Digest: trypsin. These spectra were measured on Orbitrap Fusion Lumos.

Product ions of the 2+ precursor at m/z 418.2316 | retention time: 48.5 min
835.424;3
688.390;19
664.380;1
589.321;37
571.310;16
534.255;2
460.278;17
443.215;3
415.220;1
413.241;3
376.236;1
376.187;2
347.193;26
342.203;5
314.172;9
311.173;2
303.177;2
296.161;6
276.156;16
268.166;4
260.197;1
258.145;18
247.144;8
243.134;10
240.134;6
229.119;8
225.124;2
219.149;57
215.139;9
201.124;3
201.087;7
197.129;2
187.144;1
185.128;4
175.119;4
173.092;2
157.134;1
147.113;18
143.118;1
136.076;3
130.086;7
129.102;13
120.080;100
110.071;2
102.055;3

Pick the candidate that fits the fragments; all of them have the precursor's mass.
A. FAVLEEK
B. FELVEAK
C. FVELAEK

C
Looking at matched b and y ions, we get 3 for A, 3 for B and 8 for C.

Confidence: confident
Annotation: y1+ (147.113); y2+ (276.156); y3+ (347.193); y4+ (460.278); y5+ (589.321); y6+ (688.390); b2+ (247.144); b3+ (376.187); y1-H2O+ (129.102); y1-NH3+ (130.086); y2-H2O+ (258.145); y5-H2O+ (571.310); a2+ (219.149); int. LA-CO (157.134); int. AE-CO (173.092); int. LA (185.128); int. AE (201.087); int. VE-CO (201.124); int. EL-CO (215.139); int. EL-H2O (225.124); int. VE (229.119); int. EL (243.134); int. ELA-H2O (296.161); int. ELA (314.172); int. VEL (342.203); int. VELA (413.241); int. ELAE (443.215); imm. E (102.055); imm. F (120.080)